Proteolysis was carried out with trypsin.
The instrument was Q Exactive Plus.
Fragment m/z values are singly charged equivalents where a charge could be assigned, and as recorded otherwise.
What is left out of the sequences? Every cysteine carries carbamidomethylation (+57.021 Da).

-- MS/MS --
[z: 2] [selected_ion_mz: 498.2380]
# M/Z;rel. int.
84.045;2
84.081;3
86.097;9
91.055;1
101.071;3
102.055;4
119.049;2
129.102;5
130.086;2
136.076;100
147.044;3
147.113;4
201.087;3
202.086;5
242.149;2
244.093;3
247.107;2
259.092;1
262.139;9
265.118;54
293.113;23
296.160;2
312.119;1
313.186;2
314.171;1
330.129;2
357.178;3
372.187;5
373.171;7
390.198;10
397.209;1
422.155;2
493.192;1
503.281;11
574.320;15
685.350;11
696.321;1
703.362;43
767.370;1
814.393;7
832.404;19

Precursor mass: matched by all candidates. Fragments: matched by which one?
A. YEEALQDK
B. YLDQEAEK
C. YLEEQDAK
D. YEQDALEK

Select A (YEEALQDK).

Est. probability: 99%
Interpreted peaks: 147.113 -> y1 | 262.139 -> y2 | 390.198 -> y3 | 503.281 -> y4 | 574.320 -> y5 | 703.362 -> y6 | 832.404 -> y7 | 293.113 -> b2 | 422.155 -> b3 | 493.192 -> b4 | 129.102 -> y1-18 | 130.086 -> y1-17 | 372.187 -> y3-18 | 373.171 -> y3-17 | 685.350 -> y6-18 | 814.393 -> y7-18 | 265.118 -> a2 | 201.087 -> internal EA | 242.149 -> internal LQ | 244.093 -> internal QD | 259.092 -> internal EE | 296.160 -> internal EAL-18 | 312.119 -> internal EEA-18 | 313.186 -> internal ALQ | 314.171 -> internal EAL | 330.129 -> internal EEA | 357.178 -> internal LQD | 84.045 -> immonium E-18 | 84.081 -> immonium K-17 | 86.097 -> immonium L/I | 101.071 -> immonium Q | 102.055 -> immonium E | 136.076 -> immonium Y